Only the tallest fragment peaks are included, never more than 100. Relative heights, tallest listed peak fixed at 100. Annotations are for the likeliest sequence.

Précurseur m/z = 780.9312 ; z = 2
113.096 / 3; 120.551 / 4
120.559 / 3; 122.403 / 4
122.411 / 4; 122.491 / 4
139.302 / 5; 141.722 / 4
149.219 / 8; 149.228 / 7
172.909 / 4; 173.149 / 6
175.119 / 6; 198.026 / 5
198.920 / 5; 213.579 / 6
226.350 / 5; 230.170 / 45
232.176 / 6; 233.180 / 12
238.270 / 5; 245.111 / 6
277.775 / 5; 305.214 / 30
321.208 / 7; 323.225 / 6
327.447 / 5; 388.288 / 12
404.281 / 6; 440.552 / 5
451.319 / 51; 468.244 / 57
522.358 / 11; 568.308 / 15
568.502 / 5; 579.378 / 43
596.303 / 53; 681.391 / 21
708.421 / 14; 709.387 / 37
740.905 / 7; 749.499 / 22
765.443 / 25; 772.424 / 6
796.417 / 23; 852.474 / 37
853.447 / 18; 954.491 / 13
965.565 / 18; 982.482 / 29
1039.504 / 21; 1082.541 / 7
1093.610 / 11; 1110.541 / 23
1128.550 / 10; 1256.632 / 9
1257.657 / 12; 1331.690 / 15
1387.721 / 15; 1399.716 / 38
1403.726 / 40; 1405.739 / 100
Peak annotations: {"451.319": "y1", "522.358": "y2", "579.378": "y3", "708.421": "y4", "765.443": "y5", "852.474": "y6", "965.565": "y7", "1093.610": "y8", "468.244": "b1", "596.303": "b2", "709.387": "b3", "796.417": "b4", "853.447": "b5", "982.482": "b6", "1039.504": "b7", "1110.541": "b8", "568.308": "a2", "681.391": "a3", "954.491": "a6", "1082.541": "a8", "772.424": "p-NH3^2", "305.214": "whole tag"}
Proposed peptide: (+304.21)-M(+31.99)QLSGEGAK(+304.21) [0.90]
Elemental formula: C53[13C]14H115N13[15N]4O22S; Monoisotopic mass: 1559.8474 Da; Share of listed intensity explained: 54%; Backbone bonds with an ion: 8 of 8; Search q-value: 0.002; Order not fixed by the main ion series: none

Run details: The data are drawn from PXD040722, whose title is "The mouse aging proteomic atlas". Taxonomy: Mus musculus. The protease here was trypsin. What were the spectra measured on? Orbitrap Fusion Lumos.